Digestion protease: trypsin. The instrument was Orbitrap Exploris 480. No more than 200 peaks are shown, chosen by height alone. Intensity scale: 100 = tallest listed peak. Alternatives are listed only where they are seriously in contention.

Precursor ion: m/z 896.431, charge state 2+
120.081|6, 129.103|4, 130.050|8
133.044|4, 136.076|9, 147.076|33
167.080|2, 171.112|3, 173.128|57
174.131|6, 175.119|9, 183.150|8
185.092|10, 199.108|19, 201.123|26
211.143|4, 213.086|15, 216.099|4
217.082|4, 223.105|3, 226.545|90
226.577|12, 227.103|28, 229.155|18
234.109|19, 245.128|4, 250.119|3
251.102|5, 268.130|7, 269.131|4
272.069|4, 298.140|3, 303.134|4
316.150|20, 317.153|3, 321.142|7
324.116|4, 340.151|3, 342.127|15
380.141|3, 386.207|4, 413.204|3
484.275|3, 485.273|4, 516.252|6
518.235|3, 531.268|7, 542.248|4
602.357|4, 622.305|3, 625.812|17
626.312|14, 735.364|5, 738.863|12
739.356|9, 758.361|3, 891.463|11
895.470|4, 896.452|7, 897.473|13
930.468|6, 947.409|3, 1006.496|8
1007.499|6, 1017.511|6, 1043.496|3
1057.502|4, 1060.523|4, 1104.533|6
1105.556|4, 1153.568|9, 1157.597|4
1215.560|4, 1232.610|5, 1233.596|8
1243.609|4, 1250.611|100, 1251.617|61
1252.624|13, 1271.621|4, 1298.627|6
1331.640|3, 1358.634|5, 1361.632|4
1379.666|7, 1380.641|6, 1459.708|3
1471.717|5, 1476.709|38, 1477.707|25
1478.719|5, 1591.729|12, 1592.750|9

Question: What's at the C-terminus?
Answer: Q = glutamine.

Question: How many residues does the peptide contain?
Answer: 16 residues.

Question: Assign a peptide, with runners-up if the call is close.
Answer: TVDPEPFDRPFGLSSQ (confidence 99%)

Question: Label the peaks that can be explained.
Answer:
- y1, 147.076
- y2, 234.109
- y3, 321.142
- y7, 735.364
- y8, 891.463
- y9, 1006.496
- y10, 1153.568
- y11, 1250.611
- y11++, 625.812
- y12, 1379.666
- y13, 1476.709
- y13++, 738.863
- y14, 1591.729
- b2, 201.123
- b3, 316.150
- b4, 413.204
- b5, 542.248
- b9, 1057.502
- b12, 1358.634
- b13, 1471.717
- y1-NH3, 130.050
- y2-H2O, 216.099
- y2-NH3, 217.082
- y3-H2O, 303.134
- y11-H2O, 1232.610
- y11-NH3, 1233.596
- y12-H2O, 1361.632
- y13-NH3, 1459.708
- b3-H2O, 298.140
- a2, 173.128
- int GL, 171.112
- int DP-CO, 185.092
- int PE-CO, 199.108
- int DP, 213.086
- int PE, 227.103
- int PF, 245.128
- int DPE, 342.127
- imm F, 120.081
- a2 M+1, 174.131
- b3 M+1, 317.153
- y11++ M+1, 626.312
- y9 M+1, 1007.499
- y11 M+1, 1251.617
- y11 M+2, 1252.624
- y13 M+1, 1477.707
- y13 M+2, 1478.719